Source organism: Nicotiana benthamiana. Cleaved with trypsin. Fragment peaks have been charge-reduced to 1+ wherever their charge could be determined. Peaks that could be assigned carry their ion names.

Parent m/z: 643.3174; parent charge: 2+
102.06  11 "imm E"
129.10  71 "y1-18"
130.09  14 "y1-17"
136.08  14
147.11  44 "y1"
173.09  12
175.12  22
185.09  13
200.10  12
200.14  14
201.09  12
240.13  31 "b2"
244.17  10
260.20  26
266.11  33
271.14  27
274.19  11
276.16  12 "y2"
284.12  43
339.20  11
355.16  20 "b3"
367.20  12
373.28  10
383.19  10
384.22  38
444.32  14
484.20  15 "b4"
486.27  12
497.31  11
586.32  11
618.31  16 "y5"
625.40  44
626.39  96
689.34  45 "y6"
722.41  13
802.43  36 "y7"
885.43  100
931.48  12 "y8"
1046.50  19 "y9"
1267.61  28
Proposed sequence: (pyro)-QKDELANEVEK [99%]
PTMs: cyclisation to pyroglutamate on the N-terminus | Formula: C54H88N14O22 | Calculated mass: 1284.6198 Da | Bond coverage: 7 of 10 | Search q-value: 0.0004 | Source protein: Interferon-induced guanylate-binding protein 1-like (LOC104213313, A0A1U7VGX1) | Precursor neutral mass: 1284.620 Da